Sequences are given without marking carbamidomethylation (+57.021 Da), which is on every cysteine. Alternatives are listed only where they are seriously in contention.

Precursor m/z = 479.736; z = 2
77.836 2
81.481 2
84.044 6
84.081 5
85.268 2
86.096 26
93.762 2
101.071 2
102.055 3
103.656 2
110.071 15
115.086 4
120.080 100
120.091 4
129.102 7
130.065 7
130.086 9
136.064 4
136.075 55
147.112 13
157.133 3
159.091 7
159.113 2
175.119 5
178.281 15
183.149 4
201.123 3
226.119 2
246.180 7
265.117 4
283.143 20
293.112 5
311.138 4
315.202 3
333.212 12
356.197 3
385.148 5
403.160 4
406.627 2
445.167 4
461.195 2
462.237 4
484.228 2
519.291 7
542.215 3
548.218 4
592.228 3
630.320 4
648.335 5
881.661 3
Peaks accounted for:
Imm-F 120.080
Imm-Y 136.075
a2 283.143
y1 147.112
y3 333.212
y1-NH3 130.086
y4 519.291
Imm-W 159.091
y2 246.180
y1-H2O 129.102
Imm-E-H2O 84.044
EWS-H2O internal 385.148
YE internal 293.112
Imm-K-NH3 84.081
y5 648.335
EWS internal 403.160
b2 311.138
YE-CO internal 265.117
y5-H2O 630.320
Imm-E 102.055
y3-H2O 315.202
Candidate peptides: {"FYEWSVK": "99%"}
Modified residues: none
Calculated monoisotopic mass: 957.4596 Da
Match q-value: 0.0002
Source protein: Activator of 90 kDa heat shock protein ATPase homolog 1 (AHSA1, O95433)
Protein positions: 80-86
Order not fixed by the main ion series: F1-Y2

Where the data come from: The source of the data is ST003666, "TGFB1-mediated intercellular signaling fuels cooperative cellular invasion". Organism of origin: Homo sapiens. Peptides were produced with trypsin as the protease. Instrument: Thermo Orbitrap Fusion Lumos Tribrid; fragmentation: HCD.